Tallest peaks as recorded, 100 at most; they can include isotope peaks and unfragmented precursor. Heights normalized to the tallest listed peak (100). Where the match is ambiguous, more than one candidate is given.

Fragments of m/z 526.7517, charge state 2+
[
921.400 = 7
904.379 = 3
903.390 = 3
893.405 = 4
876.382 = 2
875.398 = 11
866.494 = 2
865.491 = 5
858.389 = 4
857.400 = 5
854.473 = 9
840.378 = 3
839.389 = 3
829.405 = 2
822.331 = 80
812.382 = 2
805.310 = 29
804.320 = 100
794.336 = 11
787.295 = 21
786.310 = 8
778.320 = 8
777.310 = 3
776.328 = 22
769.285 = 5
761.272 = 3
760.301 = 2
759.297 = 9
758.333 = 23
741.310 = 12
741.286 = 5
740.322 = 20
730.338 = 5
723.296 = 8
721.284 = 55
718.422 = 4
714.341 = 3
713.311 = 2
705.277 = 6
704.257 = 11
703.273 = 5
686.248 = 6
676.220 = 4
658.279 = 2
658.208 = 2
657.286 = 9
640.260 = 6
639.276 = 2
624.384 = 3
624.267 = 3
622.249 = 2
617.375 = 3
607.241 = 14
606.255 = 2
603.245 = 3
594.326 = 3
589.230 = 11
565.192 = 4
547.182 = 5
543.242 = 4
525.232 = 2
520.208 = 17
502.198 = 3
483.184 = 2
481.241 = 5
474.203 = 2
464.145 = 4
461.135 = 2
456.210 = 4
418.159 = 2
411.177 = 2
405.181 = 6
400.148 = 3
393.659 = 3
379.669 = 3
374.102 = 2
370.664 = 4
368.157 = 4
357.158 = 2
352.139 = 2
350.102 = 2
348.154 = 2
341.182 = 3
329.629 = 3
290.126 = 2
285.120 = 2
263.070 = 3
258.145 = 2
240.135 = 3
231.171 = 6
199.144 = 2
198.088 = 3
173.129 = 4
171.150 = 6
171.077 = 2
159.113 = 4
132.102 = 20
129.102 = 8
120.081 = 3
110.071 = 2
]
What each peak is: 132.102 y1, 231.171 y2, 258.145 b2, 405.181 b3, 520.208 b4, 607.241 b5, 721.284 b6, 822.331 b7, 921.400 b8, 240.135 b2-H2O, 341.182 b3-CH4SO, 456.210 b4-CH4SO, 502.198 b4-H2O, 543.242 b5-CH4SO, 589.230 b5-H2O, 657.286 b6-CH4SO, 703.273 b6-H2O, 704.257 b6-NH3, 352.139 b6-H2O^2, 758.333 b7-CH4SO, 804.320 b7-H2O, 805.310 b7-NH3, 857.400 b8-CH4SO, 903.390 b8-H2O, 904.379 b8-NH3, 794.336 a7, 893.405 a8, 263.070 int M(+15.99)D, 350.102 int M(+15.99)DS, 418.159 int DSNT, 464.145 int M(+15.99)DSN
Candidates, best first: {"KEM(+15.99)DSNTVI": "99%"}
Chemical formula: C42H73N11O18S | Calculated monoisotopic mass: 1051.4856 Da | Mass error: +3.1 ppm | Matched intensity: 59% | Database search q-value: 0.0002 | Protein match: Fanconi anemia group C protein (FANCC, Q00597) | Organism: Homo sapiens

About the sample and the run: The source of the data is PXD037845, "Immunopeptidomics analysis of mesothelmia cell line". Origin (species): Homo sapiens. The analysis was done without digesting the sample with a protease. Spectrometer: Orbitrap Fusion.